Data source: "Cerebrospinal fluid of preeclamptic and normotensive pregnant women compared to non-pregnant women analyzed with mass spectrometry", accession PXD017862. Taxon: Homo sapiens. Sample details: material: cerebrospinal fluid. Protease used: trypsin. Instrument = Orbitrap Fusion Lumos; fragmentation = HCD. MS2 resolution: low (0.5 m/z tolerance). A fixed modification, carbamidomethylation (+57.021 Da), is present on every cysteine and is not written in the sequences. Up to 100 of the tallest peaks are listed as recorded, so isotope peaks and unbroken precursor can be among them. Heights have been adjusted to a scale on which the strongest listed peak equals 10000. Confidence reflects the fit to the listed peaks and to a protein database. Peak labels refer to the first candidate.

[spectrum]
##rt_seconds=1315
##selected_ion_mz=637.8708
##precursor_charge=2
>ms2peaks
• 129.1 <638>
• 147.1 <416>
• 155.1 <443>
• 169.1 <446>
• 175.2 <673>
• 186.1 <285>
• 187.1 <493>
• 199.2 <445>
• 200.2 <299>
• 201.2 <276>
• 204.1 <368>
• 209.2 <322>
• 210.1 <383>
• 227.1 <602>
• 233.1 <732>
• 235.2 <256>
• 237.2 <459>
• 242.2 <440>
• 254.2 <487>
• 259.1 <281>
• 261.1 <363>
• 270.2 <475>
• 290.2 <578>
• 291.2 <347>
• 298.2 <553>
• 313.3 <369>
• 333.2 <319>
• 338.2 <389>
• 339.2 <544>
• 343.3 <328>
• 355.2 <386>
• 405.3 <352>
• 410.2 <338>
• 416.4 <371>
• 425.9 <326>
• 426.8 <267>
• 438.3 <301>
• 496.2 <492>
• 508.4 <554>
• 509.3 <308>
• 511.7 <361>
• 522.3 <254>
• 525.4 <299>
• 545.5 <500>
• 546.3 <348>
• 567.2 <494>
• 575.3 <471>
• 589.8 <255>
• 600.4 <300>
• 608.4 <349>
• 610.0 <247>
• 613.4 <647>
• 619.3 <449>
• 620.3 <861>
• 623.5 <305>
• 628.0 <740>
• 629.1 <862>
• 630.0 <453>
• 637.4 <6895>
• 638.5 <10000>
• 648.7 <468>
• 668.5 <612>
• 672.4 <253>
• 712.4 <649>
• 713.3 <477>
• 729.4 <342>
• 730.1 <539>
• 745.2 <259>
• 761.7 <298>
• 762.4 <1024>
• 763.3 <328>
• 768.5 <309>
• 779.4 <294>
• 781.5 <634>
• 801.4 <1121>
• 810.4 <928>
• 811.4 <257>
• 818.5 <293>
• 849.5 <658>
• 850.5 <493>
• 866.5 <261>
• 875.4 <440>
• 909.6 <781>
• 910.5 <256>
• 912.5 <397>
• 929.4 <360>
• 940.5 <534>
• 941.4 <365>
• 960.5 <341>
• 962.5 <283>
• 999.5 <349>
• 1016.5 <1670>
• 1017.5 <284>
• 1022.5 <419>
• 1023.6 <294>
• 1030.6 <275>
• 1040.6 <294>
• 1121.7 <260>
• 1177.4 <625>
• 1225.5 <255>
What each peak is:
* 175.2 = y1
* 242.2 = b3
* 313.3 = b4
* 575.3 = y5
* 629.1 = prec-H2O++
* 712.4 = y6
* 801.4 = b8
* 849.5 = y7
* 962.5 = y8
Sequence: ALGAIHHTISVR
Certainty: 99%
Modified residues: none; Molecular formula: C56H95N19O15; Cleavages seen: 7 of 11; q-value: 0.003; Protein match: Neuronal cell adhesion molecule (NRCAM, Q92823); Organism: Homo sapiens; Neutral mass: 1273.727 Da; Cleavage: one end was not made by the enzyme; Stretches of unproven order: A1-G3, I9-V11